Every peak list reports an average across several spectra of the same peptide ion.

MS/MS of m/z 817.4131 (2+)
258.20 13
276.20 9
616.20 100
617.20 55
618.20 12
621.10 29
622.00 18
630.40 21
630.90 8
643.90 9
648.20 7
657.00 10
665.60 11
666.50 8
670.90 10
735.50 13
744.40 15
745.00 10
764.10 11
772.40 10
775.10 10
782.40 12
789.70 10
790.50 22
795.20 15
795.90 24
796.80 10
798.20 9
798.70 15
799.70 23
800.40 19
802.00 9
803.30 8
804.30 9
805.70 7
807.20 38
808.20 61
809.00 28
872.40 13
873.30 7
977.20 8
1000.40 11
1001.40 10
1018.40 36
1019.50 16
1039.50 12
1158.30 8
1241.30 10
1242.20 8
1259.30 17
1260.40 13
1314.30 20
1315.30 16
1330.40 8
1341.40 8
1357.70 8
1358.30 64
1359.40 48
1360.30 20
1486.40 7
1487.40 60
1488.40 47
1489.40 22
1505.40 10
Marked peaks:
y9 1018.40
b5 616.20
b10 1158.30
b11 +T 1259.30
b12 +V 1358.30
b13 +E 1487.40
b13++ 744.40
b11-H2O 1241.30
b12-NH3 1341.40
a12 1330.40
precursor-H2O++ 808.20
y9 iso1 1019.50
b11-H2O iso1 1242.20
b11 iso1 1260.40
b12 iso1 1359.40
b13 iso1 1488.40
First choice: IFVQKCAQCHTVEK (confidence 90%)
Monoisotopic mass: 1632.8116 Da | Backbone bonds with an ion: 5 of 13

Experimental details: Sample from Rattus norvegicus. Precursors were fragmented using CID. Expect fragment mass errors of up to 0.5 m/z.